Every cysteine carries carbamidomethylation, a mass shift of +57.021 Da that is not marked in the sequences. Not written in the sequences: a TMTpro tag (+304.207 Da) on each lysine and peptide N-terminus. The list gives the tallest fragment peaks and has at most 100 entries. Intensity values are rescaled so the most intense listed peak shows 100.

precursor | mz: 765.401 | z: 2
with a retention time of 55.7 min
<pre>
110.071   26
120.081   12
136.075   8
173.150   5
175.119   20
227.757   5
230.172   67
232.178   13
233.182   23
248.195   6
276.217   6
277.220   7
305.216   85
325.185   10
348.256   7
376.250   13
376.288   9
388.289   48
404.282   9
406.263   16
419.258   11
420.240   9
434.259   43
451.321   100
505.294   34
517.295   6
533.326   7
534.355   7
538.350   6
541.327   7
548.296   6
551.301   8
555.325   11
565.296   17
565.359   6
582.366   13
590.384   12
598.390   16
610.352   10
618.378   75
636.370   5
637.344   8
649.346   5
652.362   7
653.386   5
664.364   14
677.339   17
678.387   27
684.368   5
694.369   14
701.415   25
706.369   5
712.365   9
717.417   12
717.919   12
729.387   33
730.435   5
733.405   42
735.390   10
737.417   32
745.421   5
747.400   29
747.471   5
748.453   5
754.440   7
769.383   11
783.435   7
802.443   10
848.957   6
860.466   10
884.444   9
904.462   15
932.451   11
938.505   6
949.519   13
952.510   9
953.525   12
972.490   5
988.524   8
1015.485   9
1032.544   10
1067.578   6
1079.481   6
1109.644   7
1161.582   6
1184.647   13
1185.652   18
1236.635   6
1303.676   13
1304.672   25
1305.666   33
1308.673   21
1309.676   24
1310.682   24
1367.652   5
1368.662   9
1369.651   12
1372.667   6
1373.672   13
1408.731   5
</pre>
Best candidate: EMFGYM(ox)K (prob. 55%) or EM(ox)FGYMK (prob. 40%)
Measured neutral mass: 1528.787 Da
Interpreted peaks for the first candidate: {"451.321": "y1+", "434.259": "b1+", "565.296": "b2+", "712.365": "b3+", "769.383": "b4+", "932.451": "b5+", "1079.481": "b6+", "534.355": "y2-CH4SO+", "754.440": "y4-CH4SO+", "1032.544": "y6-CH4SO+", "694.369": "b3-H2O+", "1015.485": "b6-CH4SO+", "406.263": "a1+", "684.368": "a3+", "733.405": "precursor-CH4SO++", "120.081": "imm F", "136.075": "imm Y", "305.216": "cleaved tag"}
Likely interfering peptide: NEEKPVQMMFK (3+), giving b2+ 548.296, y2+ 598.390, b3+ 677.339, y4+ 860.466, y5+ 988.524, b4+ 1109.644, y7+ 1184.647

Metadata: This one is from Homo sapiens. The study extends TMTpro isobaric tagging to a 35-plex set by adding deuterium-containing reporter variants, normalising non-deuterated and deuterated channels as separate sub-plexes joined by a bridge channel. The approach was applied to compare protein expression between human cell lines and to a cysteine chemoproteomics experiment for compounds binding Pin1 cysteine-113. Digestion: trypsin. Fragmentation type: HCD.